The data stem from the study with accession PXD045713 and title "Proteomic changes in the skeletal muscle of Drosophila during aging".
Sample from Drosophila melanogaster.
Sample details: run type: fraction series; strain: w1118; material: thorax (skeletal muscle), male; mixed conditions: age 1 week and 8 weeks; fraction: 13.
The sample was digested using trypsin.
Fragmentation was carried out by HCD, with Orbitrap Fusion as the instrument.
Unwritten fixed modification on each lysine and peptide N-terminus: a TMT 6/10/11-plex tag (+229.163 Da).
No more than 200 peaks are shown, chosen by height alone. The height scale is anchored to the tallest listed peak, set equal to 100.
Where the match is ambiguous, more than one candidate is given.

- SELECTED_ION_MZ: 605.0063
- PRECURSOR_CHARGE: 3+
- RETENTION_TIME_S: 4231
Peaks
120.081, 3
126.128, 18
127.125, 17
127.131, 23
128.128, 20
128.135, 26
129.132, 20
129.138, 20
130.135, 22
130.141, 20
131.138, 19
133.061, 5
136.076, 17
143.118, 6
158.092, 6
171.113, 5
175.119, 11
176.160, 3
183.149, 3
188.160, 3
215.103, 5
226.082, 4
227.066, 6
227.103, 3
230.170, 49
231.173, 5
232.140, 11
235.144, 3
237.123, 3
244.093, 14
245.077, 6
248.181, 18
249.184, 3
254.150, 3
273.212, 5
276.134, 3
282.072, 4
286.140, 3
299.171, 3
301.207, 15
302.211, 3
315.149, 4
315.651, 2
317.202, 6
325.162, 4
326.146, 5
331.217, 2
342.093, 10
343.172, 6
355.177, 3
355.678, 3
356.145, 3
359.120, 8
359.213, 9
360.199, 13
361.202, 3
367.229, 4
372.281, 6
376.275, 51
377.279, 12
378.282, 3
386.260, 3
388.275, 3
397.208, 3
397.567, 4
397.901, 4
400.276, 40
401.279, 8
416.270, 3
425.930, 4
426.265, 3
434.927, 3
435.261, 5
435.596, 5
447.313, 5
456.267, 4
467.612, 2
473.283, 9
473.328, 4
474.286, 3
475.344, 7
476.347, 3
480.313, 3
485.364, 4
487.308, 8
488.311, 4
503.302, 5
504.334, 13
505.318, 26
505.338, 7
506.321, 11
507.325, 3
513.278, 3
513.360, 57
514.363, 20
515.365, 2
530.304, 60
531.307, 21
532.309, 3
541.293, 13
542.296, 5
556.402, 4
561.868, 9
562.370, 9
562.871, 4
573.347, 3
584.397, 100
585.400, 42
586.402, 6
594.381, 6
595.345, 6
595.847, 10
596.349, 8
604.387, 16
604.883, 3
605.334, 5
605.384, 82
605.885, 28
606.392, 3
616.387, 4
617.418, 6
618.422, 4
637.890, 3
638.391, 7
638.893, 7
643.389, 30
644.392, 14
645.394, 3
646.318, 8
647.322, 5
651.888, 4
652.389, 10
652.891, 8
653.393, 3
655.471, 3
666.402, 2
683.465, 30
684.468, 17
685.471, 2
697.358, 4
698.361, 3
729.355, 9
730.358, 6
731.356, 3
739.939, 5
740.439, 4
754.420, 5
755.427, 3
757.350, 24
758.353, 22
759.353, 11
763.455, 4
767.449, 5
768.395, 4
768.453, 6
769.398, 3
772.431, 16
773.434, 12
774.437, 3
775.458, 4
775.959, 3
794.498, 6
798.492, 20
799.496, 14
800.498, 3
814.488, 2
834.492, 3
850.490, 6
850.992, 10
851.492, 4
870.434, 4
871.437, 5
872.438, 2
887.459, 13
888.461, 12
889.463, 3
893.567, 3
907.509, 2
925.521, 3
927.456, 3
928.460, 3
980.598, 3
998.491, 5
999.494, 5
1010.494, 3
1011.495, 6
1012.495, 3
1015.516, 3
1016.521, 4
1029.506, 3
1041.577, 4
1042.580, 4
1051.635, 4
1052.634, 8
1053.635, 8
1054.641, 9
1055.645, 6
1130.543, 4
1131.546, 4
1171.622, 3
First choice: AVIAVDQDELGIQGR (0.99)
Chemical formula: C75[13C]4H134N21[15N]O26
Monoisotopic mass: 1811.9944 Da
Error: +1.5 ppm
Share of listed intensity explained: 54%
Species: Drosophila melanogaster
Residues whose order the peaks leave open: none
Identified fragments:
175.119	y1
232.140	y2
360.199	y3
473.283	y4
530.304	y5
643.389	y6
772.431	y7
887.459	y8
1015.516	y9
1130.543	y10
301.207	b1
400.276	b2
513.360	b3
584.397	b4
683.465	b5
798.492	b6
1041.577	b8
158.092	y1-NH3
343.172	y3-NH3
513.278	y5-NH3
754.420	y7-H2O
870.434	y8-NH3
998.491	y9-NH3
273.212	a1
372.281	a2
485.364	a3
556.402	a4
655.471	a5
143.118	int AV-CO
171.113	int AV
215.103	int VD
227.066	int DE-H2O
244.093	int DQ
245.077	int DE
286.140	int AVD
299.171	int GIQ
359.120	int DQD
230.170	cleaved tag
126.128	reporter ion
127.125	reporter ion
127.131	reporter ion
128.128	reporter ion
128.135	reporter ion
129.132	reporter ion
129.138	reporter ion
130.135	reporter ion
130.141	reporter ion
131.138	reporter ion
231.173	cleaved tag isotope
302.211	b1 isotope
361.202	y3 isotope
401.279	b2 isotope
474.286	y4 isotope
514.363	b3 isotope
515.365	b3 2nd isotope
531.307	y5 isotope
532.309	y5 2nd isotope
585.400	b4 isotope
586.402	b4 2nd isotope
644.392	y6 isotope
645.394	y6 2nd isotope
684.468	b5 isotope
685.471	b5 2nd isotope
755.427	y7-H2O isotope
773.434	y7 isotope
774.437	y7 2nd isotope
799.496	b6 isotope
800.498	b6 2nd isotope
888.461	y8 isotope
889.463	y8 2nd isotope
999.494	y9-NH3 isotope
1016.521	y9 isotope
1042.580	b8 isotope
1131.546	y10 isotope